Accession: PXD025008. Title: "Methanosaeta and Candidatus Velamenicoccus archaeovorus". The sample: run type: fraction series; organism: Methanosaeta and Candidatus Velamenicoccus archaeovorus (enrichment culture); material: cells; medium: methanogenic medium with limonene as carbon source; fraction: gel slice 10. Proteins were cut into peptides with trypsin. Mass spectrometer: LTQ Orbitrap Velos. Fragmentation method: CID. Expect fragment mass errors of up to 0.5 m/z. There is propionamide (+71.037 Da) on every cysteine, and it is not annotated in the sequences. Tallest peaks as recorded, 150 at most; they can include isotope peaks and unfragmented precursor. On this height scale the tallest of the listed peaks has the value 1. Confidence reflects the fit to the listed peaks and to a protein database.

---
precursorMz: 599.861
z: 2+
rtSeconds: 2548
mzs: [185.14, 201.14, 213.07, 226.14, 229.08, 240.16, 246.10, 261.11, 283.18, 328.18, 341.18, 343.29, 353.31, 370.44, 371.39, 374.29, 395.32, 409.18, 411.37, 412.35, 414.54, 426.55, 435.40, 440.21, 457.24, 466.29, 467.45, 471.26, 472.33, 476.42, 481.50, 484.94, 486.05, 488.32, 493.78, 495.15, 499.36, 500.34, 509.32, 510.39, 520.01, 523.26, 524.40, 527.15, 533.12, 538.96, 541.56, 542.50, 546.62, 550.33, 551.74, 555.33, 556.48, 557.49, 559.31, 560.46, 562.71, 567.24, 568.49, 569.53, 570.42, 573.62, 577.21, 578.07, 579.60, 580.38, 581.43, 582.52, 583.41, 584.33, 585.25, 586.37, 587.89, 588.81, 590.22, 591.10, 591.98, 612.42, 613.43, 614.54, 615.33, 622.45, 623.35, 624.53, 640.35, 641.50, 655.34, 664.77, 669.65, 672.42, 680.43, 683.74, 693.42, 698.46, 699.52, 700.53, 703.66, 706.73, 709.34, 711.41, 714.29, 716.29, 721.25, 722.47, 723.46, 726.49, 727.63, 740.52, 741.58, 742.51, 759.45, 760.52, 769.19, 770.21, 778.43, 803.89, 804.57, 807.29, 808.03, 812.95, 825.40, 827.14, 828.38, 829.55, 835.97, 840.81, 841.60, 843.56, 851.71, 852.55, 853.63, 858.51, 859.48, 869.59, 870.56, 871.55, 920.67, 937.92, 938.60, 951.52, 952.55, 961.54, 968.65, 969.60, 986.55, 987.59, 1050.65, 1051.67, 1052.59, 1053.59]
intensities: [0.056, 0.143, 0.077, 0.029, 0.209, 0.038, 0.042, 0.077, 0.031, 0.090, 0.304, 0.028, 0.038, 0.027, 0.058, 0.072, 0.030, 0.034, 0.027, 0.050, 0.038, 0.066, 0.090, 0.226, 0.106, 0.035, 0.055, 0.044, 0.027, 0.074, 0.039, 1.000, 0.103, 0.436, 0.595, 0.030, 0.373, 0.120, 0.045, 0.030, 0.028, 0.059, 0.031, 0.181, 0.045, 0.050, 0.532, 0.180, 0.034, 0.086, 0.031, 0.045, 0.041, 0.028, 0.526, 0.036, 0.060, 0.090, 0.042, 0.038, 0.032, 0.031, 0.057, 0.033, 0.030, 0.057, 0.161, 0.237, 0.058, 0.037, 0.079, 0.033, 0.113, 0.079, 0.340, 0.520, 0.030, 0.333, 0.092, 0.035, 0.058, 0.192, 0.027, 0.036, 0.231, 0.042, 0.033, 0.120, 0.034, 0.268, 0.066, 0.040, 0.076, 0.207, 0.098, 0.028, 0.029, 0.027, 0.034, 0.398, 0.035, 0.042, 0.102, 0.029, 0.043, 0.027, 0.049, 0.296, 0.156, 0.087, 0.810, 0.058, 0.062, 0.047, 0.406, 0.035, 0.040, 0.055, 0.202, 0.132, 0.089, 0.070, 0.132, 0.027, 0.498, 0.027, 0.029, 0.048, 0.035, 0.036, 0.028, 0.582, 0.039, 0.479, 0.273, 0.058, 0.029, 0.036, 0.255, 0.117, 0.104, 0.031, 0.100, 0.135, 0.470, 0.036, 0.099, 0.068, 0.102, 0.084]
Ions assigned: 261.11 (y2 +NK) | 374.29 (y3 +I) | 488.32 (y4 +N) | 559.31 (y5 +A) | 672.42 (y6 +L) | 759.45 (y7 +S) | 858.51 (y8 +V) | 986.55 (y9 +Q) | 493.78 (y9^2+) | 550.33 (y10^2+ +I) | 213.07 (b2 +VI) | 341.18 (b3 +Q) | 440.21 (b4 +V) | 640.35 (b6 +SL) | 711.41 (b7 +A) | 825.40 (b8 +N) | 938.60 (b9 +I) | 1052.59 (b10 +N) | 471.26 (y4-NH3) | 655.34 (y6-NH3) | 509.32 (b5-H2O) | 622.45 (b6-H2O) | 693.42 (b7-H2O) | 185.14 (a2) | 591.10 (prec-H2O^2+) | 560.46 (y5 M+1) | 641.50 (b6 M+1) | 760.52 (y7 M+1) | 859.48 (y8 M+1) | 987.59 (y9 M+1) | 1053.59 (b10 M+1)
Best hit: VIQVSLANINK 99%
Modified residues: none; Formula: C53H95N15O16; Theoretical neutral mass: 1197.7081 Da; Share of listed intensity explained: 37%; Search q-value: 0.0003; Measured neutral mass: 1197.707 Da